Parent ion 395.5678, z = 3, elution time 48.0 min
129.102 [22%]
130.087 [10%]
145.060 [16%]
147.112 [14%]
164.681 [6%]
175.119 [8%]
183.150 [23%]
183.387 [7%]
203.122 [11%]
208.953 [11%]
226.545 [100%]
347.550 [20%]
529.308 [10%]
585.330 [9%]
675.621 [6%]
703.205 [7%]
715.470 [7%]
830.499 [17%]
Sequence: GSPIDVEKLVK, probable, 90%
Modified residues: none
Formula: C53H93N13O17
Monoisotopic mass: 1183.6812 Da
Intensity explained: 35%
Cleavages seen: 4 of 10
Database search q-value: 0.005
Protein: NAD-binding protein (FOMPIDRAFT_1041084, S8FUM8)
Location: 366-376
Precursor neutral mass: 1183.682 Da
Peaks accounted for: [(129.102, "y1-H2O+"), (130.087, "y1-NH3+"), (145.060, "b2+"), (147.112, "y1+"), (347.550, "y9+++"), (715.470, "y6+"), (830.499, "y7+")]

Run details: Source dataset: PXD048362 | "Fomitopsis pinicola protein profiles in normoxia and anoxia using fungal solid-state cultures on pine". Taxonomy: Fomitopsis pinicola. The protease here was trypsin. Measured on Orbitrap Exploris 480.